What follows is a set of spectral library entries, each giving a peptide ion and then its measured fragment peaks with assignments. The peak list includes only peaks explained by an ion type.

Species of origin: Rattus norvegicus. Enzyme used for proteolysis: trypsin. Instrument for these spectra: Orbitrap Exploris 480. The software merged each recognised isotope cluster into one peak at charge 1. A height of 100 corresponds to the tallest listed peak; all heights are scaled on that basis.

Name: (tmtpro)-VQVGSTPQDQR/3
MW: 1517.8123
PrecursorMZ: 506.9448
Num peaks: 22
112.087 4 imm. R-NH3
158.092 6 y1-NH3
175.119 12 y1
226.118 8 internal-PQ
303.177 70 y2
305.214 23 whole tag
341.146 7 internal-PQD
376.287 10 a1
404.282 82 b1
418.203 5 y3
504.346 3 a2
529.235 5 y4-NH3
532.340 100 b2
546.263 15 y4
603.416 4 a3
626.290 4 y5-NH3
631.410 10 b3
643.314 81 y5
688.430 17 b4
757.453 3 b5-H2O
870.405 8 y8-H2O
888.416 16 y8
Posterior probability: 99%

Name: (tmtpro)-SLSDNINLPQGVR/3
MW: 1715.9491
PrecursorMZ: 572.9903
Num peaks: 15
175.119 17 y1
226.118 13 internal-PQ
278.663 26 y5++
305.213 29 whole tag
392.246 27 b1
505.329 23 b2
539.290 15 y5-NH3
556.318 100 y5
592.360 18 b3
669.403 20 y6
707.387 59 b4
766.419 15 y7-NH3
783.445 95 y7
821.430 82 b5
934.520 8 b6
Posterior probability: 99%

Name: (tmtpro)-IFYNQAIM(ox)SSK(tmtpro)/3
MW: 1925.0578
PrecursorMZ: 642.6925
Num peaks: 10
136.076 63 imm. Y
305.214 48 whole tag
418.299 68 b1
451.319 34 y1
538.350 36 y2
565.367 100 b2
625.382 37 y3
708.420 34 y4-CH4SO
728.430 69 b3
842.471 15 b4
Posterior probability: 99%

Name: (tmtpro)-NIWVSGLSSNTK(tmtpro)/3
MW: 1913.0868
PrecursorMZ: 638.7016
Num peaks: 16
159.091 100 imm. W
258.144 8 internal-SGL
305.214 10 whole tag
419.257 36 b1
451.319 34 y1
504.346 10 a2
532.341 90 b2
552.367 24 y2
666.410 8 y3
690.424 7 a3
718.420 50 b3
753.442 12 y4
823.449 6 y5-NH3
840.473 6 y5
841.476 7 y5 isotope
961.541 12 b6
Posterior probability: 99%

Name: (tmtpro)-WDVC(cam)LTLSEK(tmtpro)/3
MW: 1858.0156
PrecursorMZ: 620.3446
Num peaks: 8
159.091 14 imm. W
451.319 51 y1
491.293 40 b1
606.319 100 b2
667.393 65 y3
705.388 78 b3
780.479 26 y4
865.417 96 b4
Posterior probability: 99%

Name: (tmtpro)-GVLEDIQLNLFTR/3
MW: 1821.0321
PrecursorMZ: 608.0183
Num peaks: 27
120.080 16 imm. F
175.118 11 y1
215.139 7 internal-LE-CO
227.066 8 internal-ED-H2O
228.134 11 internal-LN
242.150 6 internal-IQ
243.133 8 internal-LE
245.076 7 internal-ED
276.165 7 y2
305.213 13 whole tag
358.160 8 internal-LED
362.234 9 b1
406.209 5 y3-NH3
423.234 14 y3
433.308 5 a2
437.251 3 y7-H2O++
461.303 63 b2
536.319 6 y4
574.387 39 b3
650.360 41 y5
703.428 12 b4
763.443 48 y6
818.455 100 b5
874.476 10 y7-NH3
875.478 10 y7-NH3 isotope
891.502 37 y7
931.540 6 b6
Posterior probability: 99%